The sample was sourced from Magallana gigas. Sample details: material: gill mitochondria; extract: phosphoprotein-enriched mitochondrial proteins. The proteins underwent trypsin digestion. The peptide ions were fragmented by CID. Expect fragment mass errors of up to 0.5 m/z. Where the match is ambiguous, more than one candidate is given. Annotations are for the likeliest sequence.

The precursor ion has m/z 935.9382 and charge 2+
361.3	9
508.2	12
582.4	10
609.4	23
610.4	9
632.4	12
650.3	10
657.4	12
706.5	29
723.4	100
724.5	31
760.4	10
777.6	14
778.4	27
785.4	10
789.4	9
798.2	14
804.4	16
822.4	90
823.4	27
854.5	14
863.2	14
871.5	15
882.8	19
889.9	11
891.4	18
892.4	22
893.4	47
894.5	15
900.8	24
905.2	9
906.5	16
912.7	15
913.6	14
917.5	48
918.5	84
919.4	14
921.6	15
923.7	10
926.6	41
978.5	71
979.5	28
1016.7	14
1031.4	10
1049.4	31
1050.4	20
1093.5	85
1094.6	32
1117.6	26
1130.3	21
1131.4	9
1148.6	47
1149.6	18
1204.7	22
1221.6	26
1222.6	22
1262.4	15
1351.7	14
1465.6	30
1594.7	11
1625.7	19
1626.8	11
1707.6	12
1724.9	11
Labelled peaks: y3 361.3, y4 508.2, y5 609.4, y5 13C 610.4, b5 650.3, y6 723.4, y6 13C 724.5, b6-H2O 760.4, b6 778.4, y7-H2O 804.4, y7 822.4, y7 13C 823.4, y15++ 854.5, b7 893.4, b7 13C 894.5, y8 921.6, prec-H2O++ 926.6, y9 978.5, y9 13C 979.5, b9-H2O 1031.4, b9 1049.4, b9 13C 1050.4, y10 1093.5, y10 13C 1094.6, b10 1148.6, b10 13C 1149.6, y11 1221.6, y11 13C 1222.6, y13 1465.6, y14 1594.7, b14 1625.7, b14 13C 1626.8, b15 1724.9
Peptide: YLEDEQN(deam)GVVNTFDVK
P(correct): 98%
Elemental formula: C82H123N19O31 | Theoretical neutral mass: 1869.8632 Da | Precursor error: -0.7 ppm | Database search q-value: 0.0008